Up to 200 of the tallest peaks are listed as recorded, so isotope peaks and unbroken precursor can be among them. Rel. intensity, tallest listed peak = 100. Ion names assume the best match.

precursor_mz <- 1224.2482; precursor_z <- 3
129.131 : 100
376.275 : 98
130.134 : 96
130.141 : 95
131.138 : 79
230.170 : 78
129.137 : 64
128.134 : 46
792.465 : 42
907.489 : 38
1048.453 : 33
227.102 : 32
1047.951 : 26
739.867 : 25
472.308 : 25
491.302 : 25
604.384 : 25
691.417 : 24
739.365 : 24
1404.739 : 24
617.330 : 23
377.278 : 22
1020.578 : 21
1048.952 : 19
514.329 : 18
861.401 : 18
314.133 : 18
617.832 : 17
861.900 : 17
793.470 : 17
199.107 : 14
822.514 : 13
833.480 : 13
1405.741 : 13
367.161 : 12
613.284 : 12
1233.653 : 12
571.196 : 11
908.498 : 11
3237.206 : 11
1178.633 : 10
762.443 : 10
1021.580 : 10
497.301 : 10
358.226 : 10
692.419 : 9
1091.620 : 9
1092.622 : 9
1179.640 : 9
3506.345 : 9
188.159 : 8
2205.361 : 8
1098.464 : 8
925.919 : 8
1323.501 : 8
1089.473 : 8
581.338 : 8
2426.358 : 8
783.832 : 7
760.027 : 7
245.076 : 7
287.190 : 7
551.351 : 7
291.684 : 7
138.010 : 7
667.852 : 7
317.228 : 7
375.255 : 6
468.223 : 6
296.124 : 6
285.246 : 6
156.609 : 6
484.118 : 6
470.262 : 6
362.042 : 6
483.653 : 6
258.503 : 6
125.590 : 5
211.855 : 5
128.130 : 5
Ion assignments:
m/z 128.130: tag reporter
m/z 128.134: tag reporter
m/z 129.131: tag reporter
m/z 129.137: tag reporter
m/z 130.134: tag reporter
m/z 130.141: tag reporter
m/z 131.138: tag reporter
m/z 199.107: internal PE-CO
m/z 227.102: internal PE
m/z 230.170: cleaved tag
m/z 245.076: internal DE
m/z 287.190: b1
m/z 296.124: internal PES-H2O
m/z 314.133: internal PES
m/z 358.226: b2
m/z 376.275: y1
m/z 377.278: y1 13C
m/z 491.302: y2
m/z 497.301: b3-NH3
m/z 514.329: b3
m/z 571.196: internal PGGDED
m/z 604.384: y3
m/z 613.284: internal PESALD
m/z 617.330: b12++
m/z 617.832: b12++ 13C
m/z 691.417: y4
m/z 692.419: y4 13C
m/z 739.365: b14++
m/z 739.867: b14++ 13C
m/z 762.443: b6-NH3
m/z 792.465: y5
m/z 793.470: y5 13C
m/z 833.480: b7-NH3
m/z 861.401: b16++
m/z 861.900: b16++ 13C
m/z 907.489: y6
m/z 908.498: y6 13C
m/z 925.919: b17++
m/z 1020.578: y7
m/z 1021.580: y7 13C
m/z 1047.951: b19++
m/z 1048.453: b19++ 13C
m/z 1048.952: b19++ 13C2
m/z 1089.473: b20-H2O++
m/z 1091.620: y8
m/z 1092.622: y8 13C
m/z 1098.464: b20++
m/z 1178.633: y9
m/z 1179.640: y9 13C
m/z 1233.653: b12
m/z 1404.739: y11
m/z 1405.741: y11 13C
Assignment: (tmt)-GARPPAAGPGGDEDEDEEDTAPESALDTSLDK(tmt)
Assignment confidence: near certain, 99%
Mods: a TMT 6/10/11-plex tag on the N-terminus and a TMT 6/10/11-plex tag on K32
Molecular formula: C146[13C]8H242N38[15N]2O63
Calculated monoisotopic mass: 3669.7171 Da
Matched intensity: 86%
Cleavages seen: 19 of 31
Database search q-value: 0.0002
Stretches of unproven order: P4-D12, E13-D14, E15-D16, E18-D19, P22-E23

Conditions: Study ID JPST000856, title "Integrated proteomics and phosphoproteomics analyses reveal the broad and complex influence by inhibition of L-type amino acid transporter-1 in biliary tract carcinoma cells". Taxonomy: Homo sapiens. Experimental condition: strain: KKU-100; material: biliary tract cancer cells; extract: whole proteome. Digested with trypsin. Source instrument: Q Exactive.